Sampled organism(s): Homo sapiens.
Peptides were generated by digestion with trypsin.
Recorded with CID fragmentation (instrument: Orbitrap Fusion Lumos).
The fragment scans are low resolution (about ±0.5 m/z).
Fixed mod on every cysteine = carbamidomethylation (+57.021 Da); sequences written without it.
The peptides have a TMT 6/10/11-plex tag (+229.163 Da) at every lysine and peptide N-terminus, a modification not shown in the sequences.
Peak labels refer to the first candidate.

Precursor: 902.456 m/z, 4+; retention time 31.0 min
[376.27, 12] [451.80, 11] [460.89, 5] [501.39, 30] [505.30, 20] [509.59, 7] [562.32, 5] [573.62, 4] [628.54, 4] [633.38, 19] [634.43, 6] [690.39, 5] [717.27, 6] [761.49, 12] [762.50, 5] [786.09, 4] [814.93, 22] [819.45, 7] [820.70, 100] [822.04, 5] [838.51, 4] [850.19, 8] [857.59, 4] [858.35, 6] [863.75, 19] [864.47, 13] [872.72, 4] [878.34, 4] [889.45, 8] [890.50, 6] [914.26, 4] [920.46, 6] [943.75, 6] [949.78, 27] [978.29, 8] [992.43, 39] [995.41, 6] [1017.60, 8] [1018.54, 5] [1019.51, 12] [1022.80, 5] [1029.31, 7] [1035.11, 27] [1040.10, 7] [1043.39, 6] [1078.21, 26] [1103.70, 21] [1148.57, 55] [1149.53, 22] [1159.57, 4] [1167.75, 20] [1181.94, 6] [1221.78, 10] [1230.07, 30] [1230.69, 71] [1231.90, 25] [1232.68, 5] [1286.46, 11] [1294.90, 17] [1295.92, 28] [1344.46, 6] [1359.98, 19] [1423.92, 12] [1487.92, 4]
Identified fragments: y1 = 376.27, y2 = 505.30, b3 = 562.32, y3 = 633.38, y3 isotope = 634.43, b4 = 690.39, y4 = 761.49, y4 isotope = 762.50, b5 = 819.45, y18³⁺ = 820.70, y19³⁺ = 863.75, y5 = 889.45, y5 isotope = 890.50, b6 = 920.46, y6 = 1017.60, b7 = 1019.51, b17²⁺ = 1103.70, b8 = 1148.57, b8 isotope = 1149.53, b18²⁺ = 1167.75, y18²⁺ = 1230.07, y19²⁺ = 1294.90, b20²⁺ = 1295.92, y20²⁺ = 1344.46, b21²⁺ = 1359.98, b22²⁺ = 1423.92, b23²⁺ = 1487.92
Assignment: ATCQETVEPPQTLHQQQQQQQQQQEK
P(correct): 99%
PTMs: only the fixed ones
Formula: C144[13C]8H246N44[15N]2O53S
Calculated mass: 3605.7898 Da
Explained intensity: 52%
From protein: mRNA-decapping enzyme 1B (DCP1B, Q8IZD4)
Location: 238-263
Precursor neutral mass: 3605.795 Da
Order taken from the database: A1-C3, P9-Q17